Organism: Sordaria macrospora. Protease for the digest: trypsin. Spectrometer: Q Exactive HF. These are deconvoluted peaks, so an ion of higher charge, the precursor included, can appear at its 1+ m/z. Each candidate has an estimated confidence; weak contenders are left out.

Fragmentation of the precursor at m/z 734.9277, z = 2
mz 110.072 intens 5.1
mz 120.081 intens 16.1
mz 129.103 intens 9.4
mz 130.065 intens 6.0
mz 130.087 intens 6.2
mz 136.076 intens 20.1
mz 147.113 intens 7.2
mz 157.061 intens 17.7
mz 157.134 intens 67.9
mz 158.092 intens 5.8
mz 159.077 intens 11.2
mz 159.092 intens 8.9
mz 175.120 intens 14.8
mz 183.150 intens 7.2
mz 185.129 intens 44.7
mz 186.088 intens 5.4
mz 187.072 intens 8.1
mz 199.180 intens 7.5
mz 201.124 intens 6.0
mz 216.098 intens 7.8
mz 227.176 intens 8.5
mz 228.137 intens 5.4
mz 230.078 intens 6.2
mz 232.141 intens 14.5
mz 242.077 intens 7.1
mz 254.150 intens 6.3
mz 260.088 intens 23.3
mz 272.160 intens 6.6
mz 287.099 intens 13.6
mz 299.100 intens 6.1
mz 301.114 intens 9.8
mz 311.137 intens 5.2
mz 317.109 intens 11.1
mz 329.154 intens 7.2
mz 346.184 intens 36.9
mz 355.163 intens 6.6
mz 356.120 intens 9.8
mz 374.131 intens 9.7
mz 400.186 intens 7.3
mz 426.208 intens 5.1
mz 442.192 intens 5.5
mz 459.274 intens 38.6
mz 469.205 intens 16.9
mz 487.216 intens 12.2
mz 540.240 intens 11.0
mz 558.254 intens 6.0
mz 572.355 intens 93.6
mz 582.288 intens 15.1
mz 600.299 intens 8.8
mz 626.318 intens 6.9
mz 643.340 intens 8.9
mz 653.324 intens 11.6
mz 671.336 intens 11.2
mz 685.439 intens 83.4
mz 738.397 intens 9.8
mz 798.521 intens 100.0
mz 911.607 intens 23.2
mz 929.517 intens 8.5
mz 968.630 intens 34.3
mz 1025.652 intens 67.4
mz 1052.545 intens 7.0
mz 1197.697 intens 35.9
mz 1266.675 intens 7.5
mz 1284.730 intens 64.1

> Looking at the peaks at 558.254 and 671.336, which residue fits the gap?
The distance between the peaks is 113.082, which fits the residue mass of leucine or isoleucine (L/I), 113.084.

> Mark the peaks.
798.521 (y7), 572.355 (y5), 685.439 (y6), 157.134 (a2), 1025.652 (y10), 1284.730 (y12), 185.129 (b2), 459.274 (y4), 346.184 (y3), 1197.697 (y11), 968.630 (y9), 260.088 (internal-SD(cam)), 911.607 (y8), 175.120 (y1), 232.141 (y2), 287.099 (internal-D(cam)GG), 653.324 (b7-H2O), 671.336 (b7), 317.109 (internal-SD(cam)G), 540.240 (b6-H2O), 374.131 (internal-SD(cam)GG), 643.340 (a7), 227.176 (internal-LL), 199.180 (internal-LL-CO), 400.186 (internal-D(cam)GGL), 329.154 (y3-NH3), 242.077 (internal-SD(cam)-H2O), 272.160 (b3), 254.150 (b3-H2O), 230.078 (internal-D(cam)G), 299.100 (internal-SD(cam)G-H2O), 201.124 (internal-LS), 558.254 (b6), 158.092 (y1-NH3), 228.137 (internal-LN)

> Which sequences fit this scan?
ALSD(cam)GGLLILLNGR
Assignment confidence: 0.90

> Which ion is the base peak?
Ion y7 is the peak at m/z 798.521: the last 7 residues (LILLNGR), charge 1+.

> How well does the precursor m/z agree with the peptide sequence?
Calculation gives m/z 734.9277, hence an error of -0.1 ppm.

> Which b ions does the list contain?
b2, b3, b6 and b7.

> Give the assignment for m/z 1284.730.
Assignment for m/z 1284.730: y12, i.e. the last 12 residues (SDGGLLILLNGR), charge 1+.